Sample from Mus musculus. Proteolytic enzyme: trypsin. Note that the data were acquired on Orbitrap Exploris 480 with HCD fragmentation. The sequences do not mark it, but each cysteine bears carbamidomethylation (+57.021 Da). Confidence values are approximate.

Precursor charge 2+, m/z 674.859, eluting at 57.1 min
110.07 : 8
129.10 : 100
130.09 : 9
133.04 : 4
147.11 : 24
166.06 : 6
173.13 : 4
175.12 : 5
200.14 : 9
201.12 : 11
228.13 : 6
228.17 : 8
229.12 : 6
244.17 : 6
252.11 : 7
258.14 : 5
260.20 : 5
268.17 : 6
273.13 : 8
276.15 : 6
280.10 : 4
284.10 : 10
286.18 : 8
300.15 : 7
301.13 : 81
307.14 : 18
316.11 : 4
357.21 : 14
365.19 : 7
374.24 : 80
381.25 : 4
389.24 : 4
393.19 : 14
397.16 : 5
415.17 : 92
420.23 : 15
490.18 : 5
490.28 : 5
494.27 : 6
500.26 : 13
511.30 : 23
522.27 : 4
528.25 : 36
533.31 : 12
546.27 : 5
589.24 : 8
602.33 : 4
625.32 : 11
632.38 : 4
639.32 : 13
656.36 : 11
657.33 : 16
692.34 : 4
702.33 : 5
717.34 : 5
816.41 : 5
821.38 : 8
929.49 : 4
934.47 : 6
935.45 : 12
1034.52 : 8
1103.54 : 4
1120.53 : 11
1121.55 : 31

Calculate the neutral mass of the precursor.
1347.703 Da, from (m/z − 1.00728) × 2.

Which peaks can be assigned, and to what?
- 129.10: y1-H2O
- 130.09: y1-NH3
- 133.04: immonium C(cam)
- 147.11: y1
- 228.17: b2
- 307.14: y2
- 420.23: y3
- 533.31: y4
- 625.32: y11 2+
- 632.38: y5
- 717.34: b7
- 816.41: b8
- 929.49: b9
- 1034.52: y9
- 1103.54: y10-H2O
- 1121.55: y10

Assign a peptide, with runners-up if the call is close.
VKSSDEAVILCK [secure]

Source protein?
26S proteasome non-ATPase regulatory subunit 13 (Psmd13, Q9WVJ2), residues 104 to 115.

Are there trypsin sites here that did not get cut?
Number missed: 1, directly after K2.

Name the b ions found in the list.
b2, b7, b8 and b9.